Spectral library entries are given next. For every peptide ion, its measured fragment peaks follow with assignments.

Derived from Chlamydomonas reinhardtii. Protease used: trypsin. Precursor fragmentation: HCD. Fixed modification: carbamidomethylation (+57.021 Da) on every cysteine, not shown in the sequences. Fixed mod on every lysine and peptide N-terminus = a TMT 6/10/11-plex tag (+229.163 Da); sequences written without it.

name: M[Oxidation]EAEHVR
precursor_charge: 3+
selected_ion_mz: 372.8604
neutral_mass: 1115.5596
data:
- mz: 642.328
  y: 14
  ann: "b4-CH4SO"
- mz: 614.333
  y: 9
- mz: 611.323
  y: 7
  ann: "y5"
- mz: 540.287
  y: 12
  ann: "y4"
- mz: 522.277
  y: 9
  ann: "y4-H2O"
- mz: 513.285
  y: 23
  ann: "b3-CH4SO"
- mz: 506.247
  y: 18
  ann: "b2"
- mz: 485.290
  y: 10
- mz: 442.248
  y: 49
  ann: "b2-CH4SO"
- mz: 414.254
  y: 13
- mz: 411.244
  y: 35
  ann: "y3"
- mz: 394.219
  y: 7
  ann: "y3-NH3"
- mz: 383.214
  y: 7
- mz: 377.204
  y: 15
  ann: "b1"
- mz: 357.066
  y: 30
- mz: 355.069
  y: 11
- mz: 351.527
  y: 7
  ann: "precursor-CH4SO+++"
- mz: 313.206
  y: 18
- mz: 312.177
  y: 6
- mz: 301.057
  y: 12
- mz: 287.005
  y: 100
- mz: 285.212
  y: 9
- mz: 285.008
  y: 44
- mz: 274.186
  y: 40
  ann: "y2"
- mz: 270.974
  y: 7
- mz: 267.108
  y: 6
- mz: 261.642
  y: 8
  ann: "y4-H2O++"
- mz: 249.097
  y: 13
- mz: 237.134
  y: 8
- mz: 230.169
  y: 20
  ann: "whole tag"
- mz: 221.103
  y: 6
- mz: 209.139
  y: 9
- mz: 206.126
  y: 28
  ann: "y3++"
- mz: 175.118
  y: 56
  ann: "y1"
- mz: 167.055
  y: 6
- mz: 158.092
  y: 10
  ann: "y1-NH3"
- mz: 143.109
  y: 9
- mz: 136.075
  y: 26
- mz: 112.087
  y: 8
  ann: "imm(R-NH3)"
- mz: 110.071
  y: 58
  ann: "imm(H)"
Assignment confidence: firm

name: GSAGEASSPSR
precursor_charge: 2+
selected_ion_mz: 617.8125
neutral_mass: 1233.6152
data:
- mz: 1080.506
  y: 27
- mz: 1077.500
  y: 100
- mz: 1076.500
  y: 41
- mz: 1060.487
  y: 16
- mz: 1059.476
  y: 6
- mz: 1005.461
  y: 25
- mz: 876.428
  y: 41
  ann: "b8"
- mz: 861.403
  y: 9
  ann: "y9"
- mz: 858.415
  y: 10
  ann: "b8-H2O"
- mz: 848.432
  y: 10
  ann: "a8"
- mz: 835.429
  y: 15
- mz: 834.424
  y: 10
- mz: 806.428
  y: 6
- mz: 790.368
  y: 7
  ann: "y8"
- mz: 789.395
  y: 33
  ann: "b7"
- mz: 771.386
  y: 7
  ann: "b7-H2O"
- mz: 705.383
  y: 7
- mz: 702.363
  y: 29
  ann: "b6"
- mz: 631.325
  y: 59
  ann: "b5"
- mz: 608.809
  y: 45
  ann: "precursor-H2O++"
- mz: 604.302
  y: 29
  ann: "y6"
- mz: 603.327
  y: 15
  ann: "a5"
- mz: 602.807
  y: 14
- mz: 533.268
  y: 6
  ann: "y5"
- mz: 460.280
  y: 6
- mz: 400.230
  y: 20
- mz: 386.196
  y: 9
- mz: 374.223
  y: 9
  ann: "b2"
- mz: 359.203
  y: 25
  ann: "y3"
- mz: 346.229
  y: 6
  ann: "a2"
- mz: 342.177
  y: 49
  ann: "y3-NH3"
- mz: 287.191
  y: 10
  ann: "b1"
- mz: 245.124
  y: 9
  ann: "y2-NH3"
- mz: 230.170
  y: 45
  ann: "whole tag"
- mz: 188.159
  y: 8
- mz: 185.092
  y: 8
  ann: "internal SP"
- mz: 175.119
  y: 57
  ann: "y1"
- mz: 158.092
  y: 25
  ann: "y1-NH3"
- mz: 115.087
  y: 8
- mz: 112.087
  y: 9
  ann: "imm(R-NH3)"
Assignment confidence: firm

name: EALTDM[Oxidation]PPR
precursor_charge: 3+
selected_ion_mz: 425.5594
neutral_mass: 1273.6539
data:
- mz: 759.406
  y: 27
  ann: "b5"
- mz: 741.396
  y: 13
  ann: "b5-H2O"
- mz: 679.428
  y: 11
- mz: 676.422
  y: 13
- mz: 675.422
  y: 12
- mz: 668.332
  y: 11
  ann: "y6-CH4SO"
- mz: 649.292
  y: 7
- mz: 604.384
  y: 7
- mz: 567.287
  y: 12
  ann: "y5-CH4SO"
- mz: 543.332
  y: 39
  ann: "b3"
- mz: 516.258
  y: 15
  ann: "y4"
- mz: 475.343
  y: 21
- mz: 472.294
  y: 20
- mz: 452.260
  y: 31
  ann: "y4-CH4SO"
- mz: 433.295
  y: 12
- mz: 430.248
  y: 100
  ann: "b2"
- mz: 404.224
  y: 23
  ann: "precursor-CH4SO+++"
- mz: 402.254
  y: 28
  ann: "a2"
- mz: 398.221
  y: 20
- mz: 376.275
  y: 46
- mz: 371.202
  y: 11
- mz: 369.223
  y: 54
  ann: "y3"
- mz: 367.227
  y: 9
- mz: 359.211
  y: 49
  ann: "b1"
- mz: 352.197
  y: 12
  ann: "y3-NH3"
- mz: 343.819
  y: 18
- mz: 335.208
  y: 10
- mz: 331.216
  y: 13
  ann: "a1"
- mz: 325.809
  y: 43
- mz: 285.814
  y: 12
- mz: 272.171
  y: 21
  ann: "y2"
- mz: 230.169
  y: 69
  ann: "whole tag"
- mz: 226.633
  y: 14
- mz: 182.044
  y: 12
- mz: 175.118
  y: 81
  ann: "y1"
- mz: 158.092
  y: 12
  ann: "y1-NH3"
- mz: 136.075
  y: 13
- mz: 120.080
  y: 31
- mz: 112.087
  y: 10
  ann: "imm(R-NH3)"
- mz: 110.071
  y: 57
Assignment confidence: firm

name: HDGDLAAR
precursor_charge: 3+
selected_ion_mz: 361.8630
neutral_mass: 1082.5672
data:
- mz: 717.350
  y: 6
  ann: "y7"
- mz: 654.303
  y: 52
  ann: "b4"
- mz: 636.294
  y: 8
  ann: "b4-H2O"
- mz: 602.325
  y: 12
  ann: "y6"
- mz: 582.319
  y: 6
- mz: 545.303
  y: 12
  ann: "y5"
- mz: 539.276
  y: 14
  ann: "b3"
- mz: 482.256
  y: 15
  ann: "b2"
- mz: 430.276
  y: 44
  ann: "y4"
- mz: 367.228
  y: 55
  ann: "b1"
- mz: 339.233
  y: 18
  ann: "a1"
- mz: 327.655
  y: 47
  ann: "b4++"
- mz: 318.649
  y: 9
  ann: "b4-H2O++"
- mz: 317.192
  y: 77
  ann: "y3"
- mz: 300.168
  y: 8
  ann: "y3-NH3"
- mz: 288.082
  y: 6
  ann: "internal DGD"
- mz: 282.657
  y: 7
- mz: 282.156
  y: 6
- mz: 270.142
  y: 39
  ann: "b3++"
- mz: 247.139
  y: 6
- mz: 246.155
  y: 29
  ann: "y2"
- mz: 241.631
  y: 48
  ann: "b2++"
- mz: 230.170
  y: 42
  ann: "whole tag"
- mz: 229.129
  y: 22
  ann: "y2-NH3"
- mz: 227.633
  y: 8
- mz: 205.639
  y: 15
- mz: 201.123
  y: 8
- mz: 184.118
  y: 55
  ann: "b1++"
- mz: 175.119
  y: 67
  ann: "y1"
- mz: 173.149
  y: 5
- mz: 173.055
  y: 7
  ann: "internal DG"
- mz: 170.120
  y: 100
- mz: 169.619
  y: 5
- mz: 158.092
  y: 28
  ann: "y1-NH3"
- mz: 143.081
  y: 10
  ann: "internal AA"
- mz: 116.071
  y: 9
- mz: 115.087
  y: 10
  ann: "internal AA-CO"
- mz: 114.066
  y: 7
- mz: 112.087
  y: 7
  ann: "imm(R-NH3)"
- mz: 110.071
  y: 7
  ann: "imm(H)"
Assignment confidence: firm

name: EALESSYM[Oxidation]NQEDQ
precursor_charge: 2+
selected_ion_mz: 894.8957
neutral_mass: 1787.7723
data:
- mz: 1285.128
  y: 9
- mz: 1207.579
  y: 12
- mz: 1157.541
  y: 12
- mz: 1093.538
  y: 12
- mz: 1010.501
  y: 47
- mz: 1009.500
  y: 24
  ann: "b7"
- mz: 992.496
  y: 31
  ann: "b7-H2O 13C"
- mz: 991.490
  y: 28
  ann: "b7-H2O"
- mz: 982.510
  y: 38
  ann: "a7 13C"
- mz: 981.507
  y: 38
  ann: "a7"
- mz: 945.932
  y: 10
- mz: 846.440
  y: 77
  ann: "b6"
- mz: 828.424
  y: 61
  ann: "b6-H2O"
- mz: 818.441
  y: 13
  ann: "a6"
- mz: 759.407
  y: 51
  ann: "b5"
- mz: 724.331
  y: 10
- mz: 672.373
  y: 100
  ann: "b4"
- mz: 644.381
  y: 15
  ann: "a4"
- mz: 543.333
  y: 68
  ann: "b3"
- mz: 430.250
  y: 62
  ann: "b2"
- mz: 359.212
  y: 44
  ann: "b1"
- mz: 355.123
  y: 15
- mz: 331.216
  y: 13
  ann: "a1"
- mz: 311.106
  y: 12
  ann: "internal YM[Oxidation]"
- mz: 309.117
  y: 10
- mz: 262.102
  y: 46
  ann: "y2"
- mz: 262.085
  y: 13
  ann: "internal M[Oxidation]N"
- mz: 245.076
  y: 27
  ann: "y2-NH3"
- mz: 244.349
  y: 14
- mz: 244.092
  y: 16
  ann: "y2-H2O"
- mz: 243.108
  y: 29
  ann: "internal NQ"
- mz: 230.169
  y: 52
  ann: "whole tag"
- mz: 227.065
  y: 13
- mz: 226.082
  y: 29
- mz: 185.055
  y: 15
- mz: 181.060
  y: 10
- mz: 167.092
  y: 28
- mz: 147.076
  y: 76
  ann: "y1"
- mz: 136.075
  y: 80
  ann: "imm(Y)"
- mz: 132.076
  y: 12
Assignment confidence: firm